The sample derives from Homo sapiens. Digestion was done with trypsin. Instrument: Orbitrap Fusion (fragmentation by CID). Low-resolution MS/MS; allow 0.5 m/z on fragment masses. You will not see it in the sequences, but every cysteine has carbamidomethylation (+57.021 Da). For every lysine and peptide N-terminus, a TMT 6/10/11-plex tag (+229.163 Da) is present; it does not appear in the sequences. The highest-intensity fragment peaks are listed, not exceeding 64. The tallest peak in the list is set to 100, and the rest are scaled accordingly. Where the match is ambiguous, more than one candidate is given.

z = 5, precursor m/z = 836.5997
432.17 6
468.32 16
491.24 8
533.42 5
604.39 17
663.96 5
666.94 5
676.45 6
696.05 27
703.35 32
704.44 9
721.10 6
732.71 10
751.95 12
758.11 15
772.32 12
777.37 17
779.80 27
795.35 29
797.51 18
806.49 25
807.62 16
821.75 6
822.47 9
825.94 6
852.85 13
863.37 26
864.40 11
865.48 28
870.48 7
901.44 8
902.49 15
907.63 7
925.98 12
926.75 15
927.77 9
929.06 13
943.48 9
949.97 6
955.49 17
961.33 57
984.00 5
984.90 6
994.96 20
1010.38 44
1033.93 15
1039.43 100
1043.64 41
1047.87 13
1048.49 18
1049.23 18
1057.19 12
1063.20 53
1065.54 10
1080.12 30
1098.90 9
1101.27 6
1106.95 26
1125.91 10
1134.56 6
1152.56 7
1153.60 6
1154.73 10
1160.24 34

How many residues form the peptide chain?
Its length is 33 residues.

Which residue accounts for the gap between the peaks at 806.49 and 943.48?
For a gap of 136.99, the match is histidine (H), with residue mass 137.06.

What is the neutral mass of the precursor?
4177.962 Da, found by subtracting 1.00728 from the m/z and multiplying the difference by 5.

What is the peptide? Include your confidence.
TCLVCMASFCQEHLQPHFDSPAFQDHPLQPPVR [firm, 99%]

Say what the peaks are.
468.32 [y4] | 491.24 [b2] | 604.39 [b3] | 703.35 [b4] | 704.44 [b4 M+1] | 806.49 [y7] | 807.62 [y7 M+1] | 863.37 [b5] | 864.40 [b5 M+1] | 907.63 [y23^3] | 925.98 [y16^2 or b21^3] | 943.48 [y8] | 984.00 [b14^2] | 994.96 [y17^2] | 1065.54 [b7] | 1106.95 [y19^2] | 1134.56 [b8-H2O] | 1152.56 [b8]

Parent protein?
E3 ubiquitin/ISG15 ligase TRIM25 (TRIM25, Q14258), residues 118 to 150.